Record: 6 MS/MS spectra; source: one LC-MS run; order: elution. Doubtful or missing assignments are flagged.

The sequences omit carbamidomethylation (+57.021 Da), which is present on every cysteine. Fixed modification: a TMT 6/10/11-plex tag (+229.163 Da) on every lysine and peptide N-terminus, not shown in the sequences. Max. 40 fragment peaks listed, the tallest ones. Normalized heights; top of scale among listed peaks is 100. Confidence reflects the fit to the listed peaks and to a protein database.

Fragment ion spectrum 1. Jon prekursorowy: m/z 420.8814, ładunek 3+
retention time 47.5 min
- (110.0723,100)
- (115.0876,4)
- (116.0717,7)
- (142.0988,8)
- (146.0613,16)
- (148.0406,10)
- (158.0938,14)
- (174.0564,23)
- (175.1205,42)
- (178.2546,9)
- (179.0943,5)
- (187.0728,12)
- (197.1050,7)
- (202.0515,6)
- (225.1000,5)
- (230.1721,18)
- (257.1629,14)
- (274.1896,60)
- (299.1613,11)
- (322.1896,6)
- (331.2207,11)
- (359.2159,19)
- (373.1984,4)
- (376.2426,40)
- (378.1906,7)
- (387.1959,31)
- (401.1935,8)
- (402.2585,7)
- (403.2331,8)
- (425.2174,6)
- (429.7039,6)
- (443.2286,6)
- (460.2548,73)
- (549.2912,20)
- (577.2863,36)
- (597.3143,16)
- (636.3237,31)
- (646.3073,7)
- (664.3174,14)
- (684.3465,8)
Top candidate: EW[Dioxidation]SHGEVR (high)
Modified residues: dioxidation on W2
Chemical formula: C51[13C]4H82N15[15N]O18
Mass error: +10.0 ppm
Protein: DNA-directed RNA polymerase subunit beta' (rpoC, Q250N9)
Peak identities: 110.0723 [imm. H] | 158.0938 [y1-NH3] | 175.1205 [y1] | 187.0728 [internal-GE] | 197.1050 [internal-SH-CO] | 225.1000 [internal-SH] | 230.1721 [whole tag] | 257.1629 [y2-NH3] | 274.1896 [y2] | 299.1613 [y5(2+)] | 331.2207 [a1] | 359.2159 [b1] | 401.1935 [b4(2+)] | 403.2331 [y3] | 429.7039 [b5(2+)] | 443.2286 [y4-NH3] | 460.2548 [y4] | 549.2912 [a2] | 577.2863 [b2] | 597.3143 [y5] | 636.3237 [a3] | 646.3073 [b3-H2O] | 664.3174 [b3] | 684.3465 [y6]

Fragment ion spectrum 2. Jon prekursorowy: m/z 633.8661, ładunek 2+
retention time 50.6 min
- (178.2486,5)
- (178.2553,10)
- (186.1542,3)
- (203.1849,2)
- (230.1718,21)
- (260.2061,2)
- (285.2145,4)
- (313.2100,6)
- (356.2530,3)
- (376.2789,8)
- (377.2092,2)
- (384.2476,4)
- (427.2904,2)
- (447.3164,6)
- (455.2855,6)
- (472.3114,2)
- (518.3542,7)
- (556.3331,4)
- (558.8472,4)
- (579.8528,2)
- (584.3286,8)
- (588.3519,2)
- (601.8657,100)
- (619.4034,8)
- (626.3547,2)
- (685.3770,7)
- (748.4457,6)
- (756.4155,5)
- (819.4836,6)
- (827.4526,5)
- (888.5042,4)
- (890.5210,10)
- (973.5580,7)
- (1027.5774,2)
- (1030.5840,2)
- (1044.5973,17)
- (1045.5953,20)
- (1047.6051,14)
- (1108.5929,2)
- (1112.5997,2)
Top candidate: M[Oxidation]AAETAAK (very high)
Modified residues: oxidation on M1
Chemical formula: C48[13C]8H97N11[15N]2O17S
Mass error: +9.6 ppm
Protein: Small ribosomal subunit protein uS11 (rpsK, B8G1Z2)
Peak identities: 230.1718 [whole tag] | 376.2789 [y1] | 377.2092 [b1] | 384.2476 [b2-CH4SO] | 447.3164 [y2] | 455.2855 [b3-CH4SO] | 518.3542 [y3] | 584.3286 [b4-CH4SO] | 601.8657 [precursor-CH4SO(2+)] | 619.4034 [y4] | 685.3770 [b5-CH4SO] | 748.4457 [y5] | 756.4155 [b6-CH4SO] | 819.4836 [y6] | 827.4526 [b7-CH4SO] | 890.5210 [y7]

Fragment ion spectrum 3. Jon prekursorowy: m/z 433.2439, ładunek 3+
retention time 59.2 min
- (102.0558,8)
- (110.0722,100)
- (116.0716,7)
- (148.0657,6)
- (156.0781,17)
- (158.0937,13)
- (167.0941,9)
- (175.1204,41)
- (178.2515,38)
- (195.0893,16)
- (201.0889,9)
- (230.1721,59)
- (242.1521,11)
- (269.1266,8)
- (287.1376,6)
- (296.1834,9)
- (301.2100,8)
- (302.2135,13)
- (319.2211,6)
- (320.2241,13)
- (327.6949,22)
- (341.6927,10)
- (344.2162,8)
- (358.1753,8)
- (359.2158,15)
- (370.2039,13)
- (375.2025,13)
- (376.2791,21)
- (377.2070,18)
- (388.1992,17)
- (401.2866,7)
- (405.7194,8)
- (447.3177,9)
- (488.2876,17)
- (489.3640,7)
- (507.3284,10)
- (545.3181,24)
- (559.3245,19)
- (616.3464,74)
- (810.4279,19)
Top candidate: unknown

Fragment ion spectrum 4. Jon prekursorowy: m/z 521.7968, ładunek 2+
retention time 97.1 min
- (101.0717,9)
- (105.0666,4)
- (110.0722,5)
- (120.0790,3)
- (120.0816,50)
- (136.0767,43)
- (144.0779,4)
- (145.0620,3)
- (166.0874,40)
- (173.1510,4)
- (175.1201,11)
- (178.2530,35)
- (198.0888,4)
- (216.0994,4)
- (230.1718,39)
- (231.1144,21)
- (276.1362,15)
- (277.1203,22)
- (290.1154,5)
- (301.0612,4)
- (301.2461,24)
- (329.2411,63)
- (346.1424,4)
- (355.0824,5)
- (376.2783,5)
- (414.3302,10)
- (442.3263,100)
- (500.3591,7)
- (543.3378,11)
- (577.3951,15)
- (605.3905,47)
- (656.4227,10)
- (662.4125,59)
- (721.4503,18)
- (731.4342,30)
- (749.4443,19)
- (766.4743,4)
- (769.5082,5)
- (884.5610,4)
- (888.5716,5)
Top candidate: VLYGSQF (very high)
Modified residues: only the fixed ones
Chemical formula: C47[13C]4H76N9[15N]O13
Mass error: +8.9 ppm
Protein: 2-hydroxyglutaryl-CoA dehydratase D-component (Dhaf_3912, B8FSD9)
Peak identities: 101.0717 [imm. Q] | 120.0816 [imm. F] | 136.0767 [imm. Y] | 145.0620 [internal-GS] | 166.0874 [y1] | 198.0888 [internal-SQ-H2O] | 216.0994 [internal-SQ] | 230.1718 [whole tag] | 276.1362 [y2-H2O] | 277.1203 [y2-NH3] | 301.2461 [a1] | 329.2411 [b1] | 414.3302 [a2] | 442.3263 [b2] | 577.3951 [a3] | 605.3905 [b3] | 662.4125 [b4] | 721.4503 [a5] | 731.4342 [b5-H2O] | 749.4443 [b5]

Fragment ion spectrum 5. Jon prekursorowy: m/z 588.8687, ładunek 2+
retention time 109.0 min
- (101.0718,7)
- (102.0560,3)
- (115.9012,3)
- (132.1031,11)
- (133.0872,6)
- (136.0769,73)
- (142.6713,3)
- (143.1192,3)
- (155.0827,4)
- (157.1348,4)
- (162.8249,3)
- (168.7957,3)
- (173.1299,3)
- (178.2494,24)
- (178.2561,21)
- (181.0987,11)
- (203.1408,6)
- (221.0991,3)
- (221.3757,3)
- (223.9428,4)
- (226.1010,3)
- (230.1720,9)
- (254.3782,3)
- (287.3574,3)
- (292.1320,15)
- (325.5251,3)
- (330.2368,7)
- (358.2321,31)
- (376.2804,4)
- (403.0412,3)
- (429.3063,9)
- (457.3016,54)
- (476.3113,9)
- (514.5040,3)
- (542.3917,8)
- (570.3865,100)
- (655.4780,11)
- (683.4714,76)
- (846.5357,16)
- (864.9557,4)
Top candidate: QVLIYQAL (very high)
Modified residues: only the fixed ones
Chemical formula: C53[13C]4H94N11[15N]O14
Mass error: +9.5 ppm
Protein: Glutamate--tRNA ligase (gltX, Q250Q8)
Peak identities: 101.0718 [imm. Q] | 132.1031 [y1] | 136.0769 [imm. Y] | 203.1408 [y2] | 230.1720 [whole tag] | 292.1320 [internal-YQ] | 330.2368 [a1] | 358.2321 [b1] | 429.3063 [a2] | 457.3016 [b2] | 542.3917 [a3] | 570.3865 [b3] | 655.4780 [a4] | 683.4714 [b4] | 846.5357 [b5]

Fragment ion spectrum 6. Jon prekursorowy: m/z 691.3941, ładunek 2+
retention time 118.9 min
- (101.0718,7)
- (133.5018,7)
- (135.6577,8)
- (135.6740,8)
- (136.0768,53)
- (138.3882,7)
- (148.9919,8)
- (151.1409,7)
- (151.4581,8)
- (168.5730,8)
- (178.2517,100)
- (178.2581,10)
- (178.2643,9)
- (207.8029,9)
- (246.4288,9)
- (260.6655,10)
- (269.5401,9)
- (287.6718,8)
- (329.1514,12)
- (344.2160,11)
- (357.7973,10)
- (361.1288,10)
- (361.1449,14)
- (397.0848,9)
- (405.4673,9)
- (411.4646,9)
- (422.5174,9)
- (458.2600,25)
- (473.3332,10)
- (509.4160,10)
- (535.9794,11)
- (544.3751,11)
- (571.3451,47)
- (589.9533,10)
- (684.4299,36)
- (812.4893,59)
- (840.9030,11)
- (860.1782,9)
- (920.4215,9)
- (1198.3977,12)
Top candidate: NNLLQLQYF (very high)
Modified residues: only the fixed ones
Chemical formula: C62[13C]4H101N14[15N]O17
Mass error: +9.6 ppm
Protein: Propeptide PepSY amd peptidase M4 (Dhaf_1316, B8G254)
Peak identities: 101.0718 [imm. Q] | 136.0768 [imm. Y] | 329.1514 [y2] | 344.2160 [b1] | 458.2600 [b2] | 571.3451 [b3] | 684.4299 [b4] | 812.4893 [b5]

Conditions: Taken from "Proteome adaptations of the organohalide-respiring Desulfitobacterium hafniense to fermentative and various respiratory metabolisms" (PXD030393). Organism: Desulfitobacterium hafniense DCB-2. Sample conditions: strain: DCB-2; material: cells; extract: OFF-Gel peptide fraction; fraction: 04. Protein digestion was performed with trypsin. MS instrument: Orbitrap Fusion Lumos | fragmentation: HCD.